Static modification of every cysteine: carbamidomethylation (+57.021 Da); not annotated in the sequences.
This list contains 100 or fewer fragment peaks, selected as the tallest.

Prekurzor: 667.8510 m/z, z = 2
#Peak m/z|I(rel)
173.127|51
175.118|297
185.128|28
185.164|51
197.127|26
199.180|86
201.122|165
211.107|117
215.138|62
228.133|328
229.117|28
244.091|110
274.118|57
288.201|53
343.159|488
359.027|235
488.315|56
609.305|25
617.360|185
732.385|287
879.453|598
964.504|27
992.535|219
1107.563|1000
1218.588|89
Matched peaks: [(1107.563, "y9"), (879.453, "y7"), (343.159, "b3"), (228.133, "b2"), (175.118, "y1"), (732.385, "y6"), (992.535, "y8"), (617.360, "y5"), (201.122, "int. SI"), (211.107, "b2-NH3"), (244.091, "int. QD"), (1218.588, "y10-NH3"), (488.315, "y4"), (288.201, "y2"), (173.127, "int. SI-CO"), (229.117, "int. DI"), (609.305, "y10-H2O++")]
Possible sequences:
* VQDIFDESILR - 0.50
* VQDLFDESILR - 0.50
The sequence fits with Ile and with Leu.
Measured neutral mass: 1333.687 Da

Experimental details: Sample details: organism: Homo sapiens; material: dental calculus (ancient). Digestion protease: trypsin. The instrument in this experiment was Q Exactive HF.